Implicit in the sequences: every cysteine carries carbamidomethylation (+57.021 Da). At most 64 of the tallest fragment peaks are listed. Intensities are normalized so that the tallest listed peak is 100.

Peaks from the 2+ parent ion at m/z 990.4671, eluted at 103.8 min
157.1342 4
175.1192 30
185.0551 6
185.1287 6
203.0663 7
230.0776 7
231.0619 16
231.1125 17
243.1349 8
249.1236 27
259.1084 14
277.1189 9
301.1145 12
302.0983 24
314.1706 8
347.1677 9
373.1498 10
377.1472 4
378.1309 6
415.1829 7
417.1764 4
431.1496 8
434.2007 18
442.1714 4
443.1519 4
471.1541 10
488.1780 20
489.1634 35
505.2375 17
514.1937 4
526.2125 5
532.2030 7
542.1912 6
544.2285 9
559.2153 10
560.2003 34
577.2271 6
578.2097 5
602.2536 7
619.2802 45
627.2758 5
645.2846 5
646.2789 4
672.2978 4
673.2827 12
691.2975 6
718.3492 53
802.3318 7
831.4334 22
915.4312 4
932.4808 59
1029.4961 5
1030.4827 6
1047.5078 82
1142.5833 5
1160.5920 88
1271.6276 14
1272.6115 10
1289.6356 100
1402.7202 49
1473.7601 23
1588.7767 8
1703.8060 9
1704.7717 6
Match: EFNDALELDTIVNASGDR with an M+1 precursor
Confidence: 0.50
Lower-ranked matches: EFN(deam)DALELDTIVNASGDR - 0.35; none of these - 0.15
From protein: 30K protein 7 (693043, H9B440)
Identified fragments (first sequence): 175.1192 [y1], 347.1677 [y3], 434.2007 [y4], 505.2375 [y5], 619.2802 [y6], 718.3492 [y7], 831.4334 [y8], 932.4808 [y9], 1047.5078 [y10], 1160.5920 [y11], 1289.6356 [y12], 1402.7202 [y13], 1473.7601 [y14], 1588.7767 [y15], 277.1189 [b2], 577.2271 [b5], 417.1764 [y4-NH3], 602.2536 [y6-NH3], 1029.4961 [y10-H2O], 1030.4827 [y10-NH3], 1142.5833 [y11-H2O], 1271.6276 [y12-H2O], 1272.6115 [y12-NH3], 259.1084 [b2-H2O], 373.1498 [b3-H2O], 488.1780 [b4-H2O], 489.1634 [b4-NH3], 559.2153 [b5-H2O], 560.2003 [b5-NH3], 672.2978 [b6-H2O], 673.2827 [b6-NH3], 802.3318 [b7-NH3], 249.1236 [a2], 157.1342 [int AL-CO], 185.1287 [int AL], 230.0776 [int ND], 243.1349 [int LE], 301.1145 [int NDA], 314.1706 [int ALE], 377.1472 [int FND]

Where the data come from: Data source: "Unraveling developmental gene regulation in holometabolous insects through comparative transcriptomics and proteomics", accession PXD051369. Species: Bombyx mori. Proteins were proteolysed with trypsin. Mass spectrometer Orbitrap Exploris 480, fragmentation HCD.